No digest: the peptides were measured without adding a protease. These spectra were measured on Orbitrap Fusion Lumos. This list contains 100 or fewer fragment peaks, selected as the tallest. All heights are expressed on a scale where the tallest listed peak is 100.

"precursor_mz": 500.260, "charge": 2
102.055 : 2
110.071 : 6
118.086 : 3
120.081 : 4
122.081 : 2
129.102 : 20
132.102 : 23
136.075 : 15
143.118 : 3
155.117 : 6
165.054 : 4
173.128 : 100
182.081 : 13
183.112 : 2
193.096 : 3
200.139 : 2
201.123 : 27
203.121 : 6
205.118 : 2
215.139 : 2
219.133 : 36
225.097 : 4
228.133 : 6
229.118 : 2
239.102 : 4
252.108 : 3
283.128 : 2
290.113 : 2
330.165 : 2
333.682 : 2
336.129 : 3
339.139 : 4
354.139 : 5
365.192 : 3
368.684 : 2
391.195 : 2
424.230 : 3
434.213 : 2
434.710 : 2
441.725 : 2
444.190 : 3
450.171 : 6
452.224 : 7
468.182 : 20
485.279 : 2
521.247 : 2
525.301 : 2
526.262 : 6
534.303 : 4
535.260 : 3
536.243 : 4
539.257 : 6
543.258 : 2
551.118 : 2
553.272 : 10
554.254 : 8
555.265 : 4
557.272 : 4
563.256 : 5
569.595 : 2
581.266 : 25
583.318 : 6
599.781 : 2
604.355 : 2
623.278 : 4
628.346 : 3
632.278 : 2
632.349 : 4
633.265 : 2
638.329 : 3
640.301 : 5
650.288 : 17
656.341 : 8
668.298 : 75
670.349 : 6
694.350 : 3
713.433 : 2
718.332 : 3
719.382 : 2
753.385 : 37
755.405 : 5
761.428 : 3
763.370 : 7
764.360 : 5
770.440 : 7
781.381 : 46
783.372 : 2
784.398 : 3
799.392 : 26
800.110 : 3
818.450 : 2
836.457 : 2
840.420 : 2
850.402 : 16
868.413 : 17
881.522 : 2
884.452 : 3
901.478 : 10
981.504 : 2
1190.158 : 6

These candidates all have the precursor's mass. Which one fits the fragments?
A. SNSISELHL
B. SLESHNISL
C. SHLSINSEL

Answer: B
The number of matched b and y ions is 3 for A, 13 for B and 4 for C.

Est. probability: 99%
Marked peaks: 102.055 -> E immonium, 110.071 -> H immonium, 132.102 -> y1, 173.128 -> a2, 183.112 -> b2-H2O, 200.139 -> NI-CO internal, 201.123 -> b2, 219.133 -> y2, 225.097 -> SH internal, 228.133 -> NI internal, 252.108 -> HN internal, 330.165 -> b3, 336.129 -> ESH-H2O internal, 339.139 -> SHN internal, 354.139 -> ESH internal, 365.192 -> HNI internal, 391.195 -> b7²⁺, 434.710 -> b8²⁺, 452.224 -> SHNI internal, 468.182 -> ESHN internal, 526.262 -> a5, 536.243 -> b5-H2O, 554.254 -> b5, 583.318 -> y5, 640.301 -> a6, 650.288 -> b6-H2O, 668.298 -> b6, 670.349 -> y6, 753.385 -> a7, 763.370 -> b7-H2O, 764.360 -> b7-NH3, 781.381 -> b7, 799.392 -> y7, 840.420 -> a8, 850.402 -> b8-H2O, 868.413 -> b8